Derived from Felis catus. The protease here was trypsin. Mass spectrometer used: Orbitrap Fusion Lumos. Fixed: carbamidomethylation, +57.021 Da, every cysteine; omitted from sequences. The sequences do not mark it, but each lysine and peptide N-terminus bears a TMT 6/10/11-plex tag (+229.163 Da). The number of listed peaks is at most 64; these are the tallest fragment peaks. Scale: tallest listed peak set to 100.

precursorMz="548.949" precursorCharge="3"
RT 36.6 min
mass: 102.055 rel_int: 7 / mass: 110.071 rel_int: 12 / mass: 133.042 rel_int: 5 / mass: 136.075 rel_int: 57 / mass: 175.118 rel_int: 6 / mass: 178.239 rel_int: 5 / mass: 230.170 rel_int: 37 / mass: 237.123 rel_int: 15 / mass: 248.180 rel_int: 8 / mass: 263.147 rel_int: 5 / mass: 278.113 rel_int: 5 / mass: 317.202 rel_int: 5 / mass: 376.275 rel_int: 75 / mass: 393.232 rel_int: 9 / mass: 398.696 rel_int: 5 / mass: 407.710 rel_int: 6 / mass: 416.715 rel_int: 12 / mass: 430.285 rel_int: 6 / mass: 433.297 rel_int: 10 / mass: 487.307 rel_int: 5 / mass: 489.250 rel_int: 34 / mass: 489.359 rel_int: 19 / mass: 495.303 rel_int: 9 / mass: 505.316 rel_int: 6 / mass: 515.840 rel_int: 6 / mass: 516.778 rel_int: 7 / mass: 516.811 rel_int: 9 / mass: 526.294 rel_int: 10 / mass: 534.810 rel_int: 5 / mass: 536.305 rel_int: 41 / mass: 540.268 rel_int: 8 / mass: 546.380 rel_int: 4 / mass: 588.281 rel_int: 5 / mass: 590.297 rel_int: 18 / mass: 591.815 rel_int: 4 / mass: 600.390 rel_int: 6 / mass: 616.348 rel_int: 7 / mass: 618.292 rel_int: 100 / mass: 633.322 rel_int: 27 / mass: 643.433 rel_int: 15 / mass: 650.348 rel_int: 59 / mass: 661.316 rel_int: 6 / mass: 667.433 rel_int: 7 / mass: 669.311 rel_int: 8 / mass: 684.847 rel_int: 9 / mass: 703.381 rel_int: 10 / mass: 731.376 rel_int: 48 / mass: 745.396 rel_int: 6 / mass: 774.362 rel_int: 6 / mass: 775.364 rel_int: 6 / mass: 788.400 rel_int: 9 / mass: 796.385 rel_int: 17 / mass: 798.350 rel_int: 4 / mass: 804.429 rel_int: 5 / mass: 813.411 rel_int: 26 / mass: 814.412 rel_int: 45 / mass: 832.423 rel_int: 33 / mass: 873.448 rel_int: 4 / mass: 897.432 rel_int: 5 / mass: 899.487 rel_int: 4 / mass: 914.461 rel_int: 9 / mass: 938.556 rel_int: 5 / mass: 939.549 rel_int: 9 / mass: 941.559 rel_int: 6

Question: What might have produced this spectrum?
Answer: SGDEITYNCK (almost certain)

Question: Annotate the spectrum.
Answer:
102.055  imm. E
133.042  imm. C(cam)
136.075  imm. Y
230.170  whole tag
278.113  internal YN
317.202  b1
376.275  y1
398.696  y4-NH3^2
489.250  b3
536.305  y2
590.297  a4
618.292  b4
633.322  y3-NH3
650.348  y3
703.381  a5
731.376  b5
796.385  y4-NH3
804.429  a6
813.411  y4
814.412  b6-H2O
832.423  b6
897.432  y5-NH3
914.461  y5

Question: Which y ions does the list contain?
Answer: y1, y2, y3, y4 and y5.

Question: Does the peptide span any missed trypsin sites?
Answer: The peptide contains none.